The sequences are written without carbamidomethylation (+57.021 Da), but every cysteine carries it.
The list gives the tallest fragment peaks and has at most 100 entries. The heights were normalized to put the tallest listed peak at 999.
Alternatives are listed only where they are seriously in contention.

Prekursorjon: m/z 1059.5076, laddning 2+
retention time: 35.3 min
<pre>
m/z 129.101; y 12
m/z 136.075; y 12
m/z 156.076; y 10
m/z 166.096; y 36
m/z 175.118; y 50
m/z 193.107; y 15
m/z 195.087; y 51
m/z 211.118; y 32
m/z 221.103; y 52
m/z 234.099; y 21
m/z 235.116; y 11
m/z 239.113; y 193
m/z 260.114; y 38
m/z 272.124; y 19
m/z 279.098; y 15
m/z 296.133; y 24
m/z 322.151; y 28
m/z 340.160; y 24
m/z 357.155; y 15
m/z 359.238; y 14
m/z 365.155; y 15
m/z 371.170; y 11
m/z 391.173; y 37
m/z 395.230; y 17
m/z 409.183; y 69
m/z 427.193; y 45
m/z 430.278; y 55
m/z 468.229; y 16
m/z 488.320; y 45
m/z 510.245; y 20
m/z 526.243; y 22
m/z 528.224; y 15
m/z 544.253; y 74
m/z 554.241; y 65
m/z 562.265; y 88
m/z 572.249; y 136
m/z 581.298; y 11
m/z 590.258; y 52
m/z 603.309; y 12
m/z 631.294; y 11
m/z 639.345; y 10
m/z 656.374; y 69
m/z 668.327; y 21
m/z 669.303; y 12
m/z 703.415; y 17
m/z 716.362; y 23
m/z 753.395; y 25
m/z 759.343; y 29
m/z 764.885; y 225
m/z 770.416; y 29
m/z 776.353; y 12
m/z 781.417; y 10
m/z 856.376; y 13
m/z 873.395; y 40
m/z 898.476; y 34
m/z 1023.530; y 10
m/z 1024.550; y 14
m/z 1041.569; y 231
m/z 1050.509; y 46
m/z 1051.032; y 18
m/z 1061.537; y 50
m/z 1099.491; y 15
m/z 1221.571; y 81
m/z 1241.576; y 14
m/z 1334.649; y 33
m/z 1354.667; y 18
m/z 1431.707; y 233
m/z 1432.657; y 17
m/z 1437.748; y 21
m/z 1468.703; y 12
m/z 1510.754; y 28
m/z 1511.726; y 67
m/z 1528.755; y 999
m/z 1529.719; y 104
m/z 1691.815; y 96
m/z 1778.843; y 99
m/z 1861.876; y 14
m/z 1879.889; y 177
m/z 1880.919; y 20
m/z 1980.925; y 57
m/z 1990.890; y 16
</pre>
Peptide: HTTSYPPLCYQNPEAALR, confident
Molecular formula: C93H140N26O29S
Calculated mass: 2117.0000 Da
Source protein: Liver carboxylesterase 1 (Ces1, Q8VCC2)
Protein's organism: Mus musculus
Order taken from the database: P13-E14, A16-L17
Ions assigned:
- 136.075: Imm-Y
- 175.118: y1
- 211.118: a2
- 221.103: b2-H2O
- 239.113: b2
- 272.124: int. EAA
- 322.151: b3-H2O
- 340.160: b3
- 359.238: y3
- 409.183: b4-H2O
- 427.193: b4
- 430.278: y4
- 468.229: int. PPLC
- 562.265: a5
- 572.249: b5-H2O
- 590.258: b5
- 631.294: int. PPLCY
- 639.345: y6-NH3
- 656.374: y6
- 669.303: b6-H2O
- 716.362: y12²⁺
- 753.395: y7-NH3
- 764.885: y13²⁺
- 770.416: y7
- 898.476: y8
- 1050.509: p-H2O²⁺
- 1061.537: y9
- 1221.571: y10
- 1334.649: y11
- 1431.707: y12
- 1510.754: y13-H2O
- 1511.726: y13-NH3
- 1528.755: y13
- 1691.815: y14
- 1778.843: y15
- 1861.876: y16-H2O
- 1879.889: y16
- 1980.925: y17

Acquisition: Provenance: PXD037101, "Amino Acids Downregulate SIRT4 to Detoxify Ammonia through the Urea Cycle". Taxonomy: Mus musculus. The sample: material: liver; extract: carbamyl-lysine peptide immunoenrichment. The peptides result from digestion with trypsin. Setup: Orbitrap Fusion Lumos, HCD.